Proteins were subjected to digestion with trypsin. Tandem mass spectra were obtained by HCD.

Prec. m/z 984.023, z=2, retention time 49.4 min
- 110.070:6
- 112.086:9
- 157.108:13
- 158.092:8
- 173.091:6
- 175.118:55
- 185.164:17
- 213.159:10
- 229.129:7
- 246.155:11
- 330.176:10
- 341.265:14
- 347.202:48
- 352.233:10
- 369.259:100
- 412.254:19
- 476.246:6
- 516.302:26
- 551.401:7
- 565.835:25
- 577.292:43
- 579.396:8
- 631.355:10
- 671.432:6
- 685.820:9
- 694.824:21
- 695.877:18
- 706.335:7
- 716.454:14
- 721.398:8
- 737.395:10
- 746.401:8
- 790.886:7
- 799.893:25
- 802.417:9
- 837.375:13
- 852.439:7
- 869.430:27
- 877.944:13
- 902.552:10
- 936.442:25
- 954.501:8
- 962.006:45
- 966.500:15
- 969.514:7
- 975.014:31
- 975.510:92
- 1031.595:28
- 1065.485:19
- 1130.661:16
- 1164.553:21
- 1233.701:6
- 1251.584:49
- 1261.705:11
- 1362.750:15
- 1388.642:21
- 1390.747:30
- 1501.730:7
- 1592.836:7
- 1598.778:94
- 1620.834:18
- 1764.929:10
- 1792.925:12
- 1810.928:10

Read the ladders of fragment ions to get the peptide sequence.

The 2+ precursor at m/z 984.023 corresponds to a neutral mass of 1966.031 Da.

y series | from C-terminus | start H2O + H+ (19.018):
y1 175.118: +156.100 = R
y2 246.155: +71.037 = A
y3 347.202: +101.047 = T
y4 476.246: +129.044 = E
y5 577.292: +101.046 = T
y6 706.335: +129.043 = E
y7 837.375: +131.040 = M
y8 936.442: +99.067 = V
y9 1065.485: +129.043 = E
y10 1164.553: +99.068 = V
y11 1251.584: +87.031 = S
y12 1388.642: +137.058 = H
y13 1501.730: +113.088 = L/I
y14 1598.778: +97.048 = P
Difference between MH+ and the last y ion: 368.26 = an unassigned stretch

The b ions, taken from the N-terminus, build up from a proton (1.007):
b2 213.159: +212.152 = possibly L/I + V
b3 369.259: +156.100 = R
b5 579.396: +210.137 = possibly L/I + P
b6 716.454: +137.058 = H
b? 902.552: +186.098 = possibly W, or S + V
b? 1031.595: +129.043 = E
b? 1130.661: +99.066 = V
b? 1261.705: +131.044 = M
b? 1390.747: +129.042 = E
b? 1620.834: +230.087 = possibly E + T
b? 1792.925: +172.091 = possibly A + T
Gap from the last b ion to MH+ - H2O: 156.10 = R

These steps get as far as [gap 212.152]RPLHSVEVMETETAR, leaving the gaps open. Leu and Ile weigh the same, so both are written L.

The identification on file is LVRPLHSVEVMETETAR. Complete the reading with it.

212.152 Da is LV, whose residues add up to 212.152.
Calculated mass 1966.031 Da; observed 1966.031 Da.

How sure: high, 99%
Annotated peaks: y(1) 175.118; y(2) 246.155; y(3) 347.202; y(4) 476.246; y(5) 577.292; y(6) 706.335; y(7) 837.375; y(8) 936.442; y(9) 1065.485; y(10) 1164.553; y(11) 1251.584; y(12) 1388.642; y(12) 2+ 694.824; y(13) 1501.730; y(14) 1598.778; y(14) 2+ 799.893; y(15) 2+ 877.944; b(2) 213.159; b(3) 369.259; b(5) 579.396; b(6) 716.454; b(8) 902.552; b(9) 1031.595; b(9) 2+ 516.302; b(10) 1130.661; b(10) 2+ 565.835; b(11) 1261.705; b(11) 2+ 631.355; b(12) 1390.747; b(12) 2+ 695.877; b(13) 2+ 746.401; b(14) 1620.834; b(16) 1792.925; y(1)-H2O 157.108; y(1)-NH3 158.092; y(2)-NH3 229.129; y(3)-NH3 330.176; y(12)-H2O 2+ 685.820; y(14)-H2O 2+ 790.886; y(15)-NH3 2+ 869.430; b(3)-NH3 352.233; b(13)-H2O 2+ 737.395; b(15)-H2O 2+ 852.439; a(2) 185.164; a(3) 341.265; a(5) 551.401; a(12) 1362.750; a(14) 1592.836; a(16) 1764.929; parent-H2O 2+ 975.014; parent-NH3 2+ 975.510; int TA 173.091; imm. H 110.070; imm. R-NH3 112.086